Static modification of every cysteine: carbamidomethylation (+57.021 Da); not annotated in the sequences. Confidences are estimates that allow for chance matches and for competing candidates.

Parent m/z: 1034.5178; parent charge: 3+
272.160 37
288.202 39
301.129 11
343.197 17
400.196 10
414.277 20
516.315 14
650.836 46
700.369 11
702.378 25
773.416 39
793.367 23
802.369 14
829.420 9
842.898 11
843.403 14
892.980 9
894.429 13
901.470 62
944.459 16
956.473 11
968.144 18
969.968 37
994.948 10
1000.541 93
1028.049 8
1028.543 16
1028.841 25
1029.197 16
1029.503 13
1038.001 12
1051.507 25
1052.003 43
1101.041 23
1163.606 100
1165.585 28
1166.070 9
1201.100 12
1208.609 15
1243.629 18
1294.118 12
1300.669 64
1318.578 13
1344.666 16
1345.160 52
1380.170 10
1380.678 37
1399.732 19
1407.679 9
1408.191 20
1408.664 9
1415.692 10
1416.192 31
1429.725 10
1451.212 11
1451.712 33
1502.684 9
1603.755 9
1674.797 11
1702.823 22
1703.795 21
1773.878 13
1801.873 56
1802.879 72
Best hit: SLAAASDAGMGDRDIATVVHYVQAGEVELR
Match confidence: almost certain, 99%
PTMs: none; Chemical formula: C131H213N39O46S; Monoisotopic mass: 3100.5248 Da; Explained intensity: 76%; Measured neutral mass: 3100.532 Da
Assignments: 1163.606 is y10 | 1000.541 is y9 | 1802.879 is b19 isotope | 1300.669 is y11 | 901.470 is y8 | 1801.873 is b19 | 650.836 is y11++ | 1052.003 is b21++ isotope | 773.416 is y7 | 288.202 is y2 | 272.160 is b3 | 969.968 is b20++ | 1451.712 is y28++ isotope | 1416.192 is y27++ isotope | 1051.507 is b21++ | 1028.841 is parent-NH3+++ | 702.378 is y6 | 793.367 is b17-H2O++ | 1101.041 is b22++ | 1702.823 is b18 | 1408.191 is b28++ isotope | 1399.732 is y12 | 1243.629 is y23++ | 343.197 is b4 | 1344.666 is y25++ | 1028.543 is y18++ isotope | 516.315 is y4 | 802.369 is b17++ | 843.403 is b18-NH3++ | 1318.578 is b14 | 1773.878 is a19 | 700.369 is y12++ | 1451.212 is y28++ | 301.129 is internal HY | 842.898 is b18-H2O++ | 1380.170 is y26++ | 1415.692 is y27++ | 400.196 is internal VHY | 1407.679 is b28++ | 1603.755 is b17 | 1502.684 is b16 | 1028.049 is y18++

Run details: Species listed for the study: Leishmania tarentolae and Trypanosoma cruzi cruzi. Peptides were produced with trypsin as the protease. Acquisition was done on Q Exactive.